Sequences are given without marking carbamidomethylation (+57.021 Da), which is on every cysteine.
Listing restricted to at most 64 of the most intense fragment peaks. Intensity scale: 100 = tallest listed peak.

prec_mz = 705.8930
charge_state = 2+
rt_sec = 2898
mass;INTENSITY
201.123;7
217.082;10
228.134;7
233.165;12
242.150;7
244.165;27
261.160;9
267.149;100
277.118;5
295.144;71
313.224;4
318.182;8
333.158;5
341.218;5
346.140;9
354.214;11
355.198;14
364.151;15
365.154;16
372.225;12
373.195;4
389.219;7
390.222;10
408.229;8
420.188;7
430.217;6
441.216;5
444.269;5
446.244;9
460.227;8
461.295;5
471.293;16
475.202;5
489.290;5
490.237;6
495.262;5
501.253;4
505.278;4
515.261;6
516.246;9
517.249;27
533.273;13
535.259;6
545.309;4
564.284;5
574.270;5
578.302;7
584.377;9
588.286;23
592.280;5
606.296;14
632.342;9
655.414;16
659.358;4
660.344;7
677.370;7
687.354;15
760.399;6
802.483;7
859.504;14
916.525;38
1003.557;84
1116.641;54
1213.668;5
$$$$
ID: FFLSGGFAIVQPK
Est. probability: 99%
Lower-ranked matches: none close
Mods: none
Molecular formula: C70H103N15O16
Mass error: +0.5 ppm
Intensity explained: 63%
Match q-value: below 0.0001
Assignments:
244.17: y2
372.23: y3
471.29: y4
584.38: y5
655.41: y6
802.48: y7
859.50: y8
916.53: y9
1003.56: y10
1116.64: y11
295.14: b2
408.23: b3
495.26: b4
354.21: y3-H2O
355.20: y3-NH3
390.22: b3-H2O
267.15: a2
201.12: int(LS)
228.13: int(VQ)
233.17: int(FL-CO)
261.16: int(FL)
333.16: int(GGFA)
341.22: int(IVQ)
389.22: int(GFAI)

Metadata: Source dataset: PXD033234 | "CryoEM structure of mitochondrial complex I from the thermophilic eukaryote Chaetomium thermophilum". Sample from Thermochaetoides thermophila. The sample was digested using trypsin. Precursors were fragmented using HCD; instrument: Orbitrap Fusion Lumos.